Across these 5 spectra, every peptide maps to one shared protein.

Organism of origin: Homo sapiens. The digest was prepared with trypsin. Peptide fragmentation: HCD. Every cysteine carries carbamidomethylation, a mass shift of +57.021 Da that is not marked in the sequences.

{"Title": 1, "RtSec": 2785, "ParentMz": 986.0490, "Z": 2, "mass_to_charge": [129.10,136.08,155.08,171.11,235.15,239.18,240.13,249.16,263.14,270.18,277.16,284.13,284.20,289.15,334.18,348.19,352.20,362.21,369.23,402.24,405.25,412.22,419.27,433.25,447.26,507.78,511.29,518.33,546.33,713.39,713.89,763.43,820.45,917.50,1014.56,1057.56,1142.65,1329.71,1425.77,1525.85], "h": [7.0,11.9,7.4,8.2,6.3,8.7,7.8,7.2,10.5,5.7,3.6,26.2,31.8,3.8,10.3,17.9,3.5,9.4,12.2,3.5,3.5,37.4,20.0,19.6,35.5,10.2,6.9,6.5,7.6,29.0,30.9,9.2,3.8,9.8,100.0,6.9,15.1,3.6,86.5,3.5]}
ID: VAIYVPGEKPPPPWAPPR [high, 99%]
Ions assigned:
136.08  imm Y
155.08  PG internal
171.11  b2
235.15  YV-CO internal
249.16  IY-CO internal
263.14  YV internal
277.16  IY internal
284.13  PGE internal
284.20  b3
348.19  AIY internal
352.20  y3-NH3
369.23  y3
412.22  PGEK internal
419.27  a4
447.26  b4
507.78  y9 2+
518.33  a5
546.33  b5
713.39  y13 2+
713.89  y13 2+ isotope
820.45  y7
917.50  y8
1014.56  y9
1142.65  y10
1425.77  y13

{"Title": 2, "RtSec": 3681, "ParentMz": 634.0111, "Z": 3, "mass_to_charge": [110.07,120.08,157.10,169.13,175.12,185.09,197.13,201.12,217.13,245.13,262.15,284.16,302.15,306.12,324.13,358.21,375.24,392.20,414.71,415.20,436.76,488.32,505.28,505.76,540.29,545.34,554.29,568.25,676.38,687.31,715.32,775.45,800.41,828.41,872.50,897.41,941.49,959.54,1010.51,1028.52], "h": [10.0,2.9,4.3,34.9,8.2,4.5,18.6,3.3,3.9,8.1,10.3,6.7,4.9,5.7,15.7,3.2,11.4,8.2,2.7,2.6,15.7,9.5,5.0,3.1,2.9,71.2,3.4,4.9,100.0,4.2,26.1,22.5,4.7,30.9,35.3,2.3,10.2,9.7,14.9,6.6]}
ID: DAHPFFLLSPVMGLLSR [high, 99%]
Ions assigned:
110.07  imm H
120.08  imm F
157.10  SP-CO internal
169.13  PV-CO internal
175.12  y1
185.09  SP internal
197.13  PV internal
201.12  LS internal
245.13  y2-NH3
262.15  y2
284.16  SPV internal
302.15  MGL internal
306.12  b3-H2O
324.13  b3
358.21  y3-NH3
375.24  y3
392.20  PFF internal
414.71  b7 2+
415.20  SPVM internal
436.76  y8 2+
488.32  y4
505.28  PFFL internal
505.76  b9-H2O 2+
545.34  y5
554.29  b10-H2O 2+
568.25  b5
676.38  y6
715.32  b6
775.45  y7
800.41  a7
828.41  b7
872.50  y8
941.49  b8
959.54  y9
1010.51  b9-H2O
1028.52  b9

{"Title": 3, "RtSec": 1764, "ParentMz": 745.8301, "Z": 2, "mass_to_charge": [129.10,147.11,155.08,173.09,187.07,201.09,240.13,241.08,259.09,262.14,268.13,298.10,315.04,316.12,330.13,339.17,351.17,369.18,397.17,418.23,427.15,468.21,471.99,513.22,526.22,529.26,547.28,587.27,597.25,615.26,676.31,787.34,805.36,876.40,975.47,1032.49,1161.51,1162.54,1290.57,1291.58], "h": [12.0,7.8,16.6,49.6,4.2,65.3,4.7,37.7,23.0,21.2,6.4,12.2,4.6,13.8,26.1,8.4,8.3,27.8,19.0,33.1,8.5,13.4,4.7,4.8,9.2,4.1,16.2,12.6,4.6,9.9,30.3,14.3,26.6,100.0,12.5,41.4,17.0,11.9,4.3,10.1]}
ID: AEEEGVAEEEGVN(deam)K [high, 99%]
Ions assigned:
129.10  y1-H2O
147.11  y1
173.09  a2
187.07  EG internal
201.09  b2
241.08  EE-H2O internal
259.09  EE internal
262.14  y2
298.10  EEG-H2O internal
316.12  EEG internal
330.13  b3
418.23  y4
529.26  y5-H2O
547.28  y5
587.27  a6
597.25  b6-H2O
615.26  b6
676.31  y6
805.36  y7
876.40  y8
975.47  y9
1032.49  y10
1290.57  y12

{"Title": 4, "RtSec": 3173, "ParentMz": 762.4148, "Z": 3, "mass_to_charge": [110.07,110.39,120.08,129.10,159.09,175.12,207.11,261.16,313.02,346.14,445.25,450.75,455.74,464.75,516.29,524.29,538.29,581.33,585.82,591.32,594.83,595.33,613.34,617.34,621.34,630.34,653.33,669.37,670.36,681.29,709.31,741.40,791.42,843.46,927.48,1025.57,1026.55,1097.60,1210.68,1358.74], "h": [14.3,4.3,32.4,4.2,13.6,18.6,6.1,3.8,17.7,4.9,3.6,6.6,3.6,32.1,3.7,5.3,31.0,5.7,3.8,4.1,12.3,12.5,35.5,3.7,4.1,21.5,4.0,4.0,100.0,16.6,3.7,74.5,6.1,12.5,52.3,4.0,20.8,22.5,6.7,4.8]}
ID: FSEKVTVHFLAVWAGPAQAAR [high, 99%]
Ions assigned:
110.07  imm H
120.08  imm F
159.09  imm W
175.12  y1
207.11  a2
261.16  FL internal
346.14  b3-H2O
445.25  y4
455.74  b8-H2O 2+
464.75  b8 2+
516.29  y5
538.29  b9 2+
585.82  b10-H2O 2+
591.32  b5
594.83  b10 2+
595.33  b10 2+ isotope
613.34  y6
621.34  b11-H2O 2+
630.34  b11 2+
653.33  y7-NH3
670.36  y7
741.40  y8
791.42  b7
927.48  y9
1026.55  y10
1097.60  y11
1210.68  y12
1358.74  b12

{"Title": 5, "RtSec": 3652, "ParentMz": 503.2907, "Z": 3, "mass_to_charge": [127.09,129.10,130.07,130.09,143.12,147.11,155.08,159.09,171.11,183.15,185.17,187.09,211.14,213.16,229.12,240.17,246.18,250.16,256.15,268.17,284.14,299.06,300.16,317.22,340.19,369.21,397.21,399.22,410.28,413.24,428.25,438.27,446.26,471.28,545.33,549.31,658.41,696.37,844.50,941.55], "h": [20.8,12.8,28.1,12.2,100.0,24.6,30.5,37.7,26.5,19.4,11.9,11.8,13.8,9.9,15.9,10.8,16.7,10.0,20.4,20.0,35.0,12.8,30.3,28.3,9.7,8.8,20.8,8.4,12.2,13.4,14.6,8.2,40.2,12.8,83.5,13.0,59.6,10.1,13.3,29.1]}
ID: GLGPLEPWLVEAVK [high, 99%]
Ions assigned:
127.09  GP-CO internal
129.10  y1-H2O
130.09  y1-NH3
143.12  a2
147.11  y1
155.08  GP internal
159.09  imm W
171.11  b2
183.15  PL-CO internal
185.17  LV-CO internal
211.14  PL internal
213.16  LV internal
229.12  VE internal
246.18  y2
256.15  PW-CO internal
268.17  LGP internal
284.14  PW internal
300.16  VEA internal
317.22  y3
340.19  PLE internal
399.22  VEAV internal
410.28  a5
413.24  LVEA internal
428.25  y4-H2O
438.27  b5
446.26  y4
471.28  y8 2+
545.33  y5
549.31  b6-H2O
658.41  y6
696.37  PWLVEA internal
844.50  y7
941.55  y8

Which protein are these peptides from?
Protein phosphatase 1 regulatory subunit 15A (PPP1R15A, O75807).

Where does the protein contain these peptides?
DAHPFFLLSPVMGLLSR (15-31), GLGPLEPWLVEAVK (38-51), AEEEGVAEEEGVNK (163-176), VAIYVPGEKPPPPWAPPR (509-526), FSEKVTVHFLAVWAGPAQAAR (558-578).

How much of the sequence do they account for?
In residues: 84 of 674, or 12%.